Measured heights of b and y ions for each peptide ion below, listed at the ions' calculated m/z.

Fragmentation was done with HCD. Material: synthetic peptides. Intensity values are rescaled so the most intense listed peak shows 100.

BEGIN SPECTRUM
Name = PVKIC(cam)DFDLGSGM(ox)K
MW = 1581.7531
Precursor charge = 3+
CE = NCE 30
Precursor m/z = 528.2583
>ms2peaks
147.113; 8 <y1>
197.128; 14 <b2>
248.115; 1 <y5²⁺>
294.148; 5 <y2>
299.673; 2 <b5²⁺>
304.657; 8 <y6²⁺>
325.223; 6 <b3>
351.170; 9 <y3>
357.186; 24 <b6²⁺>
430.720; 15 <b7²⁺>
435.705; 2 <y8²⁺>
438.202; 18 <y4>
438.307; 8 <b4>
488.234; 82 <b8²⁺>
495.223; 100 <y5>
544.776; 7 <b9²⁺>
598.338; 6 <b5>
608.307; 39 <y6>
645.313; 2 <b12²⁺>
693.823; 16 <y12²⁺>
713.365; 12 <b6>
723.334; 29 <y7>
743.357; 15 <y13²⁺>
860.433; 5 <b7>
870.403; 6 <y8>
975.460; 23 <b8>
985.430; 2 <y9>
1145.460; 3 <y10>
1258.544; 1 <y11>
END SPECTRUM

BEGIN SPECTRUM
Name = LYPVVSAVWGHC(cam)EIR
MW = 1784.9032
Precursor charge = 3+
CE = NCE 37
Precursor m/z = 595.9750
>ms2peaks
175.119; 20 <y1>
277.155; 33 <b2>
288.203; 28 <y2>
357.671; 14 <y5²⁺>
417.246; 5 <y3>
479.222; 19 <y7²⁺>
528.756; 5 <y8²⁺>
564.274; 5 <y9²⁺>
577.276; 20 <y4>
607.790; 28 <y10²⁺>
657.325; 21 <y11²⁺>
706.859; 5 <y12²⁺>
714.335; 23 <y5>
755.385; 5 <y13²⁺>
771.357; 85 <y6>
957.436; 100 <y7>
1056.504; 30 <y8>
1127.542; 23 <y9>
1214.573; 51 <y10>
1313.642; 21 <y11>
END SPECTRUM

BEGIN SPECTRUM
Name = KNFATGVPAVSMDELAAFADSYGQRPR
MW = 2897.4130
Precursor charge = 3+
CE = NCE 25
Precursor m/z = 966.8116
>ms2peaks
175.119; 2 <y1>
243.145; 16 <b2>
272.172; 5 <y2>
388.712; 1 <y6²⁺>
390.214; 14 <b3>
432.228; 35 <y7²⁺>
461.251; 16 <b4>
562.298; 17 <b5>
619.320; 6 <b6>
718.388; 73 <b7>
726.373; 3 <y13²⁺>
790.894; 10 <y14²⁺>
848.408; 2 <y15²⁺>
863.448; 8 <y7>
886.478; 2 <b9>
957.444; 6 <y17²⁺>
978.475; 1 <y8>
985.547; 2 <b10>
1006.978; 2 <y18²⁺>
1091.023; 100 <y20²⁺>
1140.557; 5 <y21²⁺>
1169.068; 19 <y22²⁺>
1219.592; 18 <y23²⁺>
1255.111; 10 <y24²⁺>
1318.646; 3 <b13>
1328.645; 10 <y25²⁺>
1385.666; 6 <y26²⁺>
END SPECTRUM

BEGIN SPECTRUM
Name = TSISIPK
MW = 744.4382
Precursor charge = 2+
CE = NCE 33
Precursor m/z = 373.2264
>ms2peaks
147.113; 16 <y1>
189.087; 13 <b2>
244.166; 100 <y2>
357.250; 4 <y3>
389.203; 1 <b4>
444.282; 18 <y4>
557.366; 13 <y5>
644.398; 8 <y6>
END SPECTRUM

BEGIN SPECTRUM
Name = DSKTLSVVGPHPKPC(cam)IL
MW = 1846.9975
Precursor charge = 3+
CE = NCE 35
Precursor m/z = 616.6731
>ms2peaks
132.102; 22 <y1>
166.084; 5 <b3²⁺>
203.066; 14 <b2>
245.186; 25 <y2>
331.161; 19 <b3>
364.212; 6 <y6²⁺>
405.217; 5 <y3>
432.209; 49 <b4>
432.742; 8 <y7²⁺>
481.268; 13 <y8²⁺>
502.269; 100 <y4>
509.779; 18 <y9²⁺>
545.293; 18 <b5>
559.313; 24 <y10²⁺>
561.301; 7 <b11²⁺>
608.847; 6 <y11²⁺>
630.364; 32 <y5>
632.325; 31 <b6>
652.363; 38 <y12²⁺>
673.875; 8 <b13²⁺>
708.905; 19 <y13²⁺>
727.417; 92 <y6>
731.393; 42 <b7>
759.429; 29 <y14²⁺>
864.476; 22 <y7>
961.529; 24 <y8>
1018.550; 51 <y9>
1117.619; 30 <y10>
1121.595; 7 <b11>
1303.719; 18 <y12>
END SPECTRUM

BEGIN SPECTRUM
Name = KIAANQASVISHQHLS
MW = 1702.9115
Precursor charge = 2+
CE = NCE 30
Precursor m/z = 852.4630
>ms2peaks
110.071; 28 <imm. H>
242.186; 8 <b2>
313.223; 12 <b3>
356.193; 63 <y3>
384.261; 14 <b4>
484.251; 11 <y4>
498.303; 5 <b5>
610.841; 8 <b12²⁺>
621.310; 26 <y5>
626.362; 10 <b6>
674.870; 44 <b13²⁺>
696.355; 5 <y13²⁺>
697.399; 15 <b7>
708.342; 49 <y6>
731.873; 32 <y14²⁺>
743.400; 100 <b14²⁺>
784.431; 12 <b8>
788.416; 16 <y15²⁺>
799.942; 89 <b15²⁺>
821.426; 31 <y7>
883.500; 12 <b9>
920.495; 13 <y8>
996.584; 22 <b10>
1007.527; 32 <y9>
1078.564; 31 <y10>
1083.616; 7 <b11>
1206.623; 8 <y11>
1220.675; 18 <b12>
1348.733; 19 <b13>
1391.703; 12 <y13>
1462.740; 13 <y14>
END SPECTRUM